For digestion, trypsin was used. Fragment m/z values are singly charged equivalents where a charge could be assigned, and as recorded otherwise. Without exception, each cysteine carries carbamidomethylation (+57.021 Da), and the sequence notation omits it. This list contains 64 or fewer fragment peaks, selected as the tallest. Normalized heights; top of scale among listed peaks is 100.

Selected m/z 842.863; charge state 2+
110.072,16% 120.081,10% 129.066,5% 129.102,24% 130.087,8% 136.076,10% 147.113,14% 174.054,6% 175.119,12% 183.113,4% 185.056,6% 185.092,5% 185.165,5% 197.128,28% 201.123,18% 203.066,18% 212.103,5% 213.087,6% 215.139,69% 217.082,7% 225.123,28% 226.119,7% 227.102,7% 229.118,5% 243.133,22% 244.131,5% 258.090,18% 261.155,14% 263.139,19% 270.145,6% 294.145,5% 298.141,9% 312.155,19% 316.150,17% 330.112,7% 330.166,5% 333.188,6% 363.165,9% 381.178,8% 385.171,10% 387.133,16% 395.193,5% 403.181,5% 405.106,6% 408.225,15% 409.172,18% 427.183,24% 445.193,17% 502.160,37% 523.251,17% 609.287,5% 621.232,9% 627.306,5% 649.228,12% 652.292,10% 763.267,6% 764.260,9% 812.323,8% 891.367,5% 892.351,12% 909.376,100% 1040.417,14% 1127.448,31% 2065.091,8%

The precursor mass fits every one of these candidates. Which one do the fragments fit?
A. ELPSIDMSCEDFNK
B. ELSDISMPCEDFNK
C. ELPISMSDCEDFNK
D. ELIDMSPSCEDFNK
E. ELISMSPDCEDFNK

B. b and y ion matches: 7 for A, 12 for B, 7 for C, 7 for D and 7 for E.

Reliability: almost certain
Matched peaks: F immonium at 120.081, y1-18 at 129.102, y1-17 at 130.087, y1 at 147.113, int. LS-18 at 183.113, int. SD-18 at 185.056, int. LS at 201.123, int. SD at 203.066, a2 at 215.139, b2-18 at 225.123, int. DI at 229.118, b2 at 243.133, y2-17 at 244.131, int. PC at 258.090, y2 at 261.155, int. LSD-18 at 298.141, b3-18 at 312.155, int. LSD at 316.150, b3 at 330.166, int. PCE at 387.133, int. SDIS at 403.181, int. CED at 405.106, y3 at 408.225, b4-18 at 427.183, b4 at 445.193, int. PCED at 502.160, y4 at 523.251, int. PCEDF at 649.228, y5 at 652.292, int. PCEDFN at 763.267, y6 at 812.323, y7-18 at 891.367, y7-17 at 892.351, y7 at 909.376, y8 at 1040.417, y9 at 1127.448